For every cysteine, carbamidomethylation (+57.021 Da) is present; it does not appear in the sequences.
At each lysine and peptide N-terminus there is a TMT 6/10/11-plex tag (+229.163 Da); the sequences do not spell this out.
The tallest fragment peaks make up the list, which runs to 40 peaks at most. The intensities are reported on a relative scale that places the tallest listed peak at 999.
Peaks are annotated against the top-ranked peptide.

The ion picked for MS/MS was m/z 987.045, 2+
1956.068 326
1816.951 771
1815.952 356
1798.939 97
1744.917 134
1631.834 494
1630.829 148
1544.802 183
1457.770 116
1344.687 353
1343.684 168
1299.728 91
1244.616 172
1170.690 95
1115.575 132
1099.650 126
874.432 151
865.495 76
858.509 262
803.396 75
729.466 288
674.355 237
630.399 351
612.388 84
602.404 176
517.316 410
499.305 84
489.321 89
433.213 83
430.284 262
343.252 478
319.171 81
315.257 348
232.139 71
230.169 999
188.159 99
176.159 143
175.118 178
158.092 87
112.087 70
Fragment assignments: {"112.087": "immonium R-NH3", "158.092": "y1-NH3", "175.118": "y1", "230.169": "tag ion", "232.139": "y2", "315.257": "a1", "319.171": "y3", "343.252": "b1", "430.284": "b2", "433.213": "y4", "489.321": "a3", "499.305": "b3-H2O", "517.316": "b3", "602.404": "a4", "612.388": "b4-H2O", "630.399": "b4", "674.355": "y6", "729.466": "b5", "803.396": "y7", "858.509": "b6", "874.432": "y8", "1099.650": "b8", "1115.575": "y10", "1170.690": "b9", "1244.616": "y11", "1299.728": "b10", "1343.684": "y12", "1630.829": "y15"}
Putative peptide: LSSIVEQLAELQNSGR 99%
Elemental formula: C81[13C]4H146N23[15N]O29
Explained intensity: 65%
Cleavages seen: 13 of 15
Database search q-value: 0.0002
Organism: Nematostella vectensis
Observed mass: 1972.075 Da

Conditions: The sample was obtained from Nematostella vectensis. The sample: material: decellularized mesoglea (extracellular matrix). Digested with trypsin. Instrument = Q Exactive.